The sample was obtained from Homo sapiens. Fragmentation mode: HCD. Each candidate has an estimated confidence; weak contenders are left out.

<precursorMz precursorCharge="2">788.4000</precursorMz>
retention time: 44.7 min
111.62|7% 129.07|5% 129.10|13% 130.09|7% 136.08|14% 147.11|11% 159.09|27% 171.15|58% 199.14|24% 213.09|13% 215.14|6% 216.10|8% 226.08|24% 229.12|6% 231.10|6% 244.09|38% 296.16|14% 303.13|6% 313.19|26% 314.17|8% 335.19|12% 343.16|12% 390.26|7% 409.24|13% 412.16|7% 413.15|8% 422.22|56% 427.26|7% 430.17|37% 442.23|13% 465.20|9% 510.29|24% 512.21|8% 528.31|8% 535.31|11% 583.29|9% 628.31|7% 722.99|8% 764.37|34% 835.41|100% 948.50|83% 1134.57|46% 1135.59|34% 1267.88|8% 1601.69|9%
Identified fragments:
y1 +K: 147.11
y3 +ST: 335.19
y4 +S: 422.22
y5 +I: 535.31
y7 +ND: 764.37
y8 +A: 835.41
y9 +I: 948.50
y10 +W: 1134.57
b2 +VV: 199.14
b3 +N: 313.19
b4 +E: 442.23
b5 +W: 628.31
y1-H2O: 129.10
y1-NH3: 130.09
b3-NH3: 296.16
a2: 171.15
int(NE-CO): 216.10
int(NE-H2O): 226.08
int(DI): 229.12
int(NE): 244.09
int(VNE): 343.16
int(NEW-H2O): 412.16
int(NEW): 430.17
imm(W): 159.09
Possible sequences:
- VVNEWIANDISSTK [0.90]
Modifications: none; Precursor error: -5.4 ppm; Matched intensity: 76%; Backbone bonds with an ion: 10 of 13; Organism: Homo sapiens; Precursor neutral mass: 1574.785 Da